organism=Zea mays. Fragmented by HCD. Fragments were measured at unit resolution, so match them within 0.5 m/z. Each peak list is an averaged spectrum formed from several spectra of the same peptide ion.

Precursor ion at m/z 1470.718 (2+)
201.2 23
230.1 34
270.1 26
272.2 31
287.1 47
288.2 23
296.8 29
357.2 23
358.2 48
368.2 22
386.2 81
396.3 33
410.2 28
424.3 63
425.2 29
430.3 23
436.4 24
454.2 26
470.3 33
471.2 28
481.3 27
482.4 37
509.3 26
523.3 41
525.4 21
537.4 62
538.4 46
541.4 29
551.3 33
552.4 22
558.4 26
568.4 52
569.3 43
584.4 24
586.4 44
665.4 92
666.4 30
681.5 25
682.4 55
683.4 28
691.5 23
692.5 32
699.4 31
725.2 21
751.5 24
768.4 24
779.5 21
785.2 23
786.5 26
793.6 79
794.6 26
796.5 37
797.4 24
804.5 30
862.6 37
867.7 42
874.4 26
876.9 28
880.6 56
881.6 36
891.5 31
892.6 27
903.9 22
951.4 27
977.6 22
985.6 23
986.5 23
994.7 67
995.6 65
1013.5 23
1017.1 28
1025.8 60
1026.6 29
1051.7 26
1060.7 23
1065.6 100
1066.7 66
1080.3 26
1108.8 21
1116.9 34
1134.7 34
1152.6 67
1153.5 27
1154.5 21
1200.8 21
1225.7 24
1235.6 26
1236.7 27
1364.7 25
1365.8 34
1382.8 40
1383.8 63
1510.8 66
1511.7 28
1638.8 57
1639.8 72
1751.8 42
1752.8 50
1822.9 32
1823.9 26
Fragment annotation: [(691.5, "y7+"), (804.5, "y8+"), (891.5, "y9+"), (287.1, "b3+"), (424.3, "b4+"), (537.4, "b5+"), (665.4, "b6+"), (793.6, "b7+"), (880.6, "b8+"), (994.7, "b9+"), (1065.6, "b10+"), (1152.6, "b11+"), (1382.8, "b13+"), (1510.8, "b14+"), (1638.8, "b15+"), (1751.8, "b16+"), (1822.9, "b17+"), (1025.8, "b19++"), (786.5, "y8-H2O+"), (270.1, "b3-NH3+"), (862.6, "b8-H2O+"), (977.6, "b9-NH3+"), (1134.7, "b11-H2O+"), (1235.6, "b12-H2O+"), (1236.7, "b12-NH3+"), (1364.7, "b13-H2O+"), (396.3, "a4+"), (509.3, "a5+"), (1225.7, "a12+"), (666.4, "b6+ 13C"), (794.6, "b7+ 13C"), (881.6, "b8+ 13C"), (1066.7, "b10+ 13C"), (1153.5, "b11+ 13C"), (1511.7, "b14+ 13C"), (1639.8, "b15+ 13C"), (1752.8, "b16+ 13C"), (1823.9, "b17+ 13C")]
Putative peptide: SAQHLQQSNASTEQQLANLSLNDGVLSS
Assignment confidence: 0.99
Modified residues: none | Theoretical neutral mass: 2939.4221 Da | Bonds covered: 17 of 27 | Residues whose order the peaks leave open: S1-Q3, T12-E13, N18-L19, N22-S28